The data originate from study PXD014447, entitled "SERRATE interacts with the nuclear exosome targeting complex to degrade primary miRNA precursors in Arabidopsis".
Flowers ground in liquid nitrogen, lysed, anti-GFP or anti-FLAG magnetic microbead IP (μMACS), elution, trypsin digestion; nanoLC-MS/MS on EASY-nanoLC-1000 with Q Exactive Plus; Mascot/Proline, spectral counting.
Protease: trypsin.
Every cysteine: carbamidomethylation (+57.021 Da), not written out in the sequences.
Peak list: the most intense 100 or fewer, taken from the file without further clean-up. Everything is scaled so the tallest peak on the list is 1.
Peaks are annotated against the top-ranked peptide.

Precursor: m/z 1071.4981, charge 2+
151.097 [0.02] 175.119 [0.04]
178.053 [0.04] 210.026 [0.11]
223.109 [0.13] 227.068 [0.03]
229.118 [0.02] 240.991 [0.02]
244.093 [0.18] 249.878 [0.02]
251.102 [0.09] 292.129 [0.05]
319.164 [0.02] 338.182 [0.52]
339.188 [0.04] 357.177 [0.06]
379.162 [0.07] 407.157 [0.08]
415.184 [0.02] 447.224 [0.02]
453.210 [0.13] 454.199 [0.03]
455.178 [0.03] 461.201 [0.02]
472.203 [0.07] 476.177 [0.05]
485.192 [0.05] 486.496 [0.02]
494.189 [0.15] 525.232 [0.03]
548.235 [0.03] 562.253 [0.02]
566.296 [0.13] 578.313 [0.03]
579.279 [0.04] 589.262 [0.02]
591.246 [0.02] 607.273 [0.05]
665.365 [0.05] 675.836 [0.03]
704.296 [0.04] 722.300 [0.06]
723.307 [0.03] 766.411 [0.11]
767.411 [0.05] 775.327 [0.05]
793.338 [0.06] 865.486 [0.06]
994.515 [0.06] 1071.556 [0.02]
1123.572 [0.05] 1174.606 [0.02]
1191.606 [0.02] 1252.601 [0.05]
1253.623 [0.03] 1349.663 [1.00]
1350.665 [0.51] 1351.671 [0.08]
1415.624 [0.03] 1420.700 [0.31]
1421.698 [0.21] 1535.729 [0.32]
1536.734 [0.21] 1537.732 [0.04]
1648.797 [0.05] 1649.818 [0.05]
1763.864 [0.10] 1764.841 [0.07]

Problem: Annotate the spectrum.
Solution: 175.12 = y(1) | 338.18 = y(2) | 453.21 = y(3) | 566.30 = y(4) | 665.37 = y(5) | 766.41 = y(6) | 865.49 = y(7) | 994.52 = y(8) | 1123.57 = y(9) | 1252.60 = y(10) | 1349.66 = y(11) | 1420.70 = y(12) | 1535.73 = y(13) | 1648.80 = y(14) | 251.10 = b(2) | 379.16 = b(3) | 494.19 = b(4) | 607.27 = b(5) | 722.30 = b(6) | 793.34 = b(7) | 476.18 = b(4)-H2O | 589.26 = b(5)-H2O | 704.30 = b(6)-H2O | 775.33 = b(7)-H2O | 223.11 = a(2) | 579.28 = a(5) | 229.12 = internal-DL | 244.09 = internal-QD | 292.13 = internal-YQ | 357.18 = internal-QDL | 407.16 = internal-YQD | 415.18 = internal-DLDA | 472.20 = internal-QDLD | 485.19 = internal-PEEE | 339.19 = y(2) iso1 | 723.31 = b(6) iso1 | 767.41 = y(6) iso1 | 1350.67 = y(11) iso1 | 1351.67 = y(11) iso2 | 1421.70 = y(12) iso1 | 1536.73 = y(13) iso1 | 1537.73 = y(13) iso2

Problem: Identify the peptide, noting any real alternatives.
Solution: SYQDLDAPEEEVTVIDYR - 99%

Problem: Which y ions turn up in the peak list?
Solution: y1, y2, y3, y4, y5, y6, y7, y8, y9, y10, y11, y12, y13 and y14.

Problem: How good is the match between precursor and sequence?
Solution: The computed m/z is 1071.4973; the error is therefore +0.7 ppm.